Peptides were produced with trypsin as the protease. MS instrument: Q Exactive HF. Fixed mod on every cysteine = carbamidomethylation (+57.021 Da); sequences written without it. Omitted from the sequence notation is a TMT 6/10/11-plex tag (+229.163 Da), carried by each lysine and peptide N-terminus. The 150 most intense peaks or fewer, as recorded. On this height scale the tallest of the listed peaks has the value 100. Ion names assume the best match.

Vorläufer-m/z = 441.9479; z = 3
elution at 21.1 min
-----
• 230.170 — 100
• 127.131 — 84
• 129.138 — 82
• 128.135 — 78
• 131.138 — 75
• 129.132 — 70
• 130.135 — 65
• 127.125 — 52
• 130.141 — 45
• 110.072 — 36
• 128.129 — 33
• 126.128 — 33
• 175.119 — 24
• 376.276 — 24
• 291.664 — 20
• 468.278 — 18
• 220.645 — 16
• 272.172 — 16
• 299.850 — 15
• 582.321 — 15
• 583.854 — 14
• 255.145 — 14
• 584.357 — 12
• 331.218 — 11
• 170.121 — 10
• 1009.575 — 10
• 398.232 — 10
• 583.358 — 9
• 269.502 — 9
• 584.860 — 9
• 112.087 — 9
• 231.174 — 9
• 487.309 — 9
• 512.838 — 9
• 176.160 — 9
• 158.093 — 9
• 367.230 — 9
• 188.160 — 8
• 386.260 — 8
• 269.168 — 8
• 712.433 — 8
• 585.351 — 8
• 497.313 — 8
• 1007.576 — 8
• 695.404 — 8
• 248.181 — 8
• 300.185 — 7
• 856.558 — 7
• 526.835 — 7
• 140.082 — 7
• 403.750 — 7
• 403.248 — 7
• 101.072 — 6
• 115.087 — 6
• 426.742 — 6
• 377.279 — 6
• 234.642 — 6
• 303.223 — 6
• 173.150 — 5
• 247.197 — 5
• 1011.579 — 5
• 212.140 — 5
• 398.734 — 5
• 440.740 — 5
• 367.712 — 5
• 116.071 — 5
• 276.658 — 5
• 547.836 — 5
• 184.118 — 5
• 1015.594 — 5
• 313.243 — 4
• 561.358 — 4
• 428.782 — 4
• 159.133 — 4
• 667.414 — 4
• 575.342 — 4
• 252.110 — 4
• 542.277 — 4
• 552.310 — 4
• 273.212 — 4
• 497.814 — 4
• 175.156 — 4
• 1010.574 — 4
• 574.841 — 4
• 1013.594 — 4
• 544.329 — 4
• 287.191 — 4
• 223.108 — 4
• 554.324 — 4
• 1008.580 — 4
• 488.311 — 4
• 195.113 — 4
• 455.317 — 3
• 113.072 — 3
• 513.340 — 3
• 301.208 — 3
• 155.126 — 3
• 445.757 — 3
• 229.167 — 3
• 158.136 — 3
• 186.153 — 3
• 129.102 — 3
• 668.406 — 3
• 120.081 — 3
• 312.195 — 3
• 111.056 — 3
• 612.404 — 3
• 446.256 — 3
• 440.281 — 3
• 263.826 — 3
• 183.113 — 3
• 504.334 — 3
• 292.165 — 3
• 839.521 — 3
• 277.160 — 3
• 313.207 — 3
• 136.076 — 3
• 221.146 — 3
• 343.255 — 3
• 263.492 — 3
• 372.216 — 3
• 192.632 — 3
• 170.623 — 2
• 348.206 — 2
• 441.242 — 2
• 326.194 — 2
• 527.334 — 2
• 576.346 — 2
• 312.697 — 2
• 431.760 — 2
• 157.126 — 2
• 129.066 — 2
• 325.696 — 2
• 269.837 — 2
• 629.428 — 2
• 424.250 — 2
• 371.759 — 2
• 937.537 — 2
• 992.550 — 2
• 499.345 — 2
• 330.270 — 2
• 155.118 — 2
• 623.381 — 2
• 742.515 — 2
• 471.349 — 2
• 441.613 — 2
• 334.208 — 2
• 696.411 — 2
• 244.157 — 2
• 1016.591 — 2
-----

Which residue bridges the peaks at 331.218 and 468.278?
The observed gap, 137.060, agrees with the residue mass of histidine (H), 137.059.

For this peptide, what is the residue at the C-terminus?
R, that is, arginine.

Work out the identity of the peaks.
110.072,Imm-H
112.087,Imm-R-NH3
126.128,tag reporter
127.125,tag reporter
127.131,tag reporter
128.129,tag reporter
128.135,tag reporter
129.132,tag reporter
129.138,tag reporter
130.135,tag reporter
130.141,tag reporter
131.138,tag reporter
158.093,y(1)-NH3+
175.119,y(1)+
230.170,cleaved tag
231.174,cleaved tag M+1
234.642,b(2)++
255.145,y(2)-NH3+
272.172,y(2)+
291.664,b(3)++
292.165,b(3)++ M+1
303.223,a(1)+
331.218,b(1)+
348.206,b(4)++
371.759,y(4)++
428.782,y(5)++
440.281,a(2)+
468.278,b(2)+
497.313,y(6)++
497.814,y(6)++ M+1
526.835,b(5)++
527.334,b(5)++ M+1
554.324,a(3)+
582.321,b(3)+
612.404,y(3)-NH3+
629.428,y(3)+
667.414,a(4)+
695.404,b(4)+
696.411,b(4)+ M+1
742.515,y(4)+
856.558,y(5)+

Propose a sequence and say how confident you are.
THNLKPR [near certain]

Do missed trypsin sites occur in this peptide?
There are none.

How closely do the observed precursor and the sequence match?
Since the calculated m/z is 441.9469, the error works out to +2.3 ppm.

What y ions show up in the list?
y1, y2, y3, y4, y5 and y6.